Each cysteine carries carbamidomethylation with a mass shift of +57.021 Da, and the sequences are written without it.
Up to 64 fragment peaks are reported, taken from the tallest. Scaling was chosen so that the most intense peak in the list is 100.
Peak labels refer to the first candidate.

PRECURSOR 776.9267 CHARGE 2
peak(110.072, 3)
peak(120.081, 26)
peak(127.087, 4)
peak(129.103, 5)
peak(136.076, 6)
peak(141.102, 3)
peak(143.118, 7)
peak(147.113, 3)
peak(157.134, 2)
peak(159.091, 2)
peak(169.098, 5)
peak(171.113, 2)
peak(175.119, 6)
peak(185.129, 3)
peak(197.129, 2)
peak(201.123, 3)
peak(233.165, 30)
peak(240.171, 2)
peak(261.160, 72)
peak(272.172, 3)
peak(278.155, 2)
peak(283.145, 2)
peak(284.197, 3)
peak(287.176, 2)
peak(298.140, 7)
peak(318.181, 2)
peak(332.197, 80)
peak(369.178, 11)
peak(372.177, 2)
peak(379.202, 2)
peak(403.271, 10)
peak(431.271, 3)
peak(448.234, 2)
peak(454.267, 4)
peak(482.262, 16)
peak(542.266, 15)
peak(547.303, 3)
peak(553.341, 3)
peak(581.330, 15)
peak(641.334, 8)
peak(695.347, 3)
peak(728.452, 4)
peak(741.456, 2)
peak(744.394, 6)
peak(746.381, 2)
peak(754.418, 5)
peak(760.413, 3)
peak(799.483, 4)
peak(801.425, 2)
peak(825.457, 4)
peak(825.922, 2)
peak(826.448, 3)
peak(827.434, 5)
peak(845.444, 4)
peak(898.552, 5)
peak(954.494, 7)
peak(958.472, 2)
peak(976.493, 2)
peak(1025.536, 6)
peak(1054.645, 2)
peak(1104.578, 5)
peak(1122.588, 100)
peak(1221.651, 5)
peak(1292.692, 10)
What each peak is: Imm-F = 120.081, y1-H2O = 129.103, Imm-Y = 136.076, int. PA-CO = 141.102, int. AV-CO = 143.118, y1 = 147.113, int. LA-CO = 157.134, int. PA = 169.098, int. AV = 171.113, int. LA = 185.129, int. VP = 197.129, a2 = 233.165, b2 = 261.160, y2 = 278.155, int. LAV = 284.197, int. PAE = 298.140, b3 = 332.197, int. PAEA = 369.178, y3 = 379.202, a4 = 403.271, b4 = 431.271, int. PAEAL = 482.262, y4 = 542.266, int. PAEALV = 581.330, y5 = 641.334, y6 = 754.418, y7 = 825.457, y8 = 954.494, y9 = 1025.536, y10-H2O = 1104.578, y10 = 1122.588, y11 = 1221.651, y12 = 1292.692
Leading candidate: FLAVPAEALVYTMK
Assignment confidence: 99%
Mods: none
Chemical formula: C74H117N15O19S
Bonds covered: 12 of 13
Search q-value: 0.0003
Source protein: Glycine--tRNA ligase beta subunit (glyS, A0AB37VI91)
Residues: 269-282
Neutral mass: 1551.839 Da

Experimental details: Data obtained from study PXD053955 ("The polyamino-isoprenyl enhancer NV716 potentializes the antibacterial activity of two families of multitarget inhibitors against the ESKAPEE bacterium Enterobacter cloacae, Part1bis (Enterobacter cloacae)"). Taxon: Enterobacter cloacae. The sample: strain: ATCC 23355; material: cell lysate; extract: streptavidin enrichment of click-labelled proteins. The peptides come from proteins digested with trypsin. Instrument = Q Exactive Plus. The peak lists were processed by MaxQuant, which moves fragments of known charge to their 1+ m/z.